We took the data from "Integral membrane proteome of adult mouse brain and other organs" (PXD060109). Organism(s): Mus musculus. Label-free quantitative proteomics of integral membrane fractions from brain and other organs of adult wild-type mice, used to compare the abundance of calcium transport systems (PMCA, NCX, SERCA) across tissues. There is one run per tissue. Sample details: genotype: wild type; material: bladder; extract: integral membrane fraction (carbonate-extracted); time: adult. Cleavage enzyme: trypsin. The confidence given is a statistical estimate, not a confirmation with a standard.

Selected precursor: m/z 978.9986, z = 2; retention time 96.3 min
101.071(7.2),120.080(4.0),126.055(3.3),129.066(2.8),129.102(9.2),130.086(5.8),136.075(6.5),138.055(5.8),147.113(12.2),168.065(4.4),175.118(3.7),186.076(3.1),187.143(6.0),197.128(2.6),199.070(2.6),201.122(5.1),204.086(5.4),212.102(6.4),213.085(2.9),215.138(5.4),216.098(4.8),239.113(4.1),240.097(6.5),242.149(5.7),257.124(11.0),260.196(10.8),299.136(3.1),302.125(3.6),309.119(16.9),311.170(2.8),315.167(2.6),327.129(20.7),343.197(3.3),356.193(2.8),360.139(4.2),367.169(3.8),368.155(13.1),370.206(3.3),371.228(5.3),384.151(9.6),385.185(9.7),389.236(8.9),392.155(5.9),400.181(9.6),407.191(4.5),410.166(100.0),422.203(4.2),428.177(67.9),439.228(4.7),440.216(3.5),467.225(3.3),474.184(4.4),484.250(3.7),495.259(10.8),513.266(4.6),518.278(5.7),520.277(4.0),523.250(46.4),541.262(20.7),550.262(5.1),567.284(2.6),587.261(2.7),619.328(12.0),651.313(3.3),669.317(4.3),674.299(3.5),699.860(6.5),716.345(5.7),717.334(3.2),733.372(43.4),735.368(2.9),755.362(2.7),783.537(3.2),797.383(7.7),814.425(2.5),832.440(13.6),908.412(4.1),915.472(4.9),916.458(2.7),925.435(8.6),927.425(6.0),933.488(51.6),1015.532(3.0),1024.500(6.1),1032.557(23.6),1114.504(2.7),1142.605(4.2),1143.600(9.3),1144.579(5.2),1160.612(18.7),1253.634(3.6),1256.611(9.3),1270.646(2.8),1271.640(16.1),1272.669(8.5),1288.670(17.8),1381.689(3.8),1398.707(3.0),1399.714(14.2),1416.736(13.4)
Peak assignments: 147.113 y1 +K, 260.196 y2 +L, 389.236 y3 +E, 518.278 y4 +E, 619.328 y5 +T, 733.372 y6 +N, 832.440 y7 +V, 933.488 y8 +T, 1032.557 y9 +V, 1160.612 y10 +Q, 1288.670 y11 +Q, 1416.736 y12 +Q, 199.070 b2 +(pyro)-QS, 327.129 b3 +Q, 428.177 b4 +T, 541.262 b5 +L, 669.317 b6 +Q, 797.383 b7 +Q, 925.435 b8 +Q, 1024.500 b9 +V, 129.102 y1-H2O, 130.086 y1-NH3, 371.228 y3-H2O, 716.345 y6-NH3, 814.425 y7-H2O, 915.472 y8-H2O, 916.458 y8-NH3, 1015.532 y9-NH3, 1142.605 y10-H2O, 1271.640 y11-NH3, 1399.714 y12-NH3, 699.860 y12-H2O 2+, 309.119 b3-H2O, 410.166 b4-H2O, 523.250 b5-H2O, 651.313 b6-H2O, 908.412 b8-NH3, 299.136 a3, 400.181 a4, 513.266 a5, 187.143 internal-TL-CO, 197.128 internal-TL-H2O, 201.122 internal-VT, 215.138 internal-TL, 216.098 internal-SQ, 242.149 internal-LQ, 257.124 internal-QQ, 315.167 internal-TVN, 343.197 internal-QTL, 356.193 internal-QQV, 360.139 internal-TEE, 370.206 internal-LQQ, 385.185 internal-QQQ, 474.184 internal-NTEE, 484.250 internal-QQQV, 101.071 immonium Q
Possible peptides:
- (pyro)-QSQTLQQQVTVNTEELK, 0.99
Elemental formula: C82H137N23O32; Cleavages seen: 15 of 16; Order taken from the database: Q1-S2